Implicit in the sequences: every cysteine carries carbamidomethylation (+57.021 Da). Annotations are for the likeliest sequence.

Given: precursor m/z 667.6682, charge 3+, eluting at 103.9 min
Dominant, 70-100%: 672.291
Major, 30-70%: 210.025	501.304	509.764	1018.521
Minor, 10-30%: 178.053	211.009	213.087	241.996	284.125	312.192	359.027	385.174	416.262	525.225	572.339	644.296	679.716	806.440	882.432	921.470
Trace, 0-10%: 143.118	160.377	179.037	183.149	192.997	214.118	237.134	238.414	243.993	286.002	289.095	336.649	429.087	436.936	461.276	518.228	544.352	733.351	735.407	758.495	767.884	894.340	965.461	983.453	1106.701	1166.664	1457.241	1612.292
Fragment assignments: 213.087 (PD internal), 237.134 (b2), 284.125 (PDA internal), 289.095 (CAG internal), 312.192 (PIT internal), 336.649 (b6^2+), 385.174 (b7^2+), 501.304 (y5), 509.764 (y10^2+), 518.228 (PDAYA internal), 525.225 (b5), 572.339 (y6), 644.296 (a6), 672.291 (b6), 735.407 (y7), 806.440 (y8), 882.432 (b8), 921.470 (y9), 965.461 (b9-H2O), 1018.521 (y10)
Proposed sequence: HVCAGFPITPDAYAPVGTK
Estimated probability: 99%
Modified residues: only the fixed ones
Molecular formula: C91H137N23O26S
Stretches of unproven order: H1-V2, C3-G5, P15-K19

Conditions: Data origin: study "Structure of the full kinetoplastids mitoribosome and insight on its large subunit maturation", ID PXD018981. Species listed for the study: Leishmania tarentolae and Trypanosoma cruzi cruzi. Proteolysis: trypsin. The peptides were measured on Q Exactive.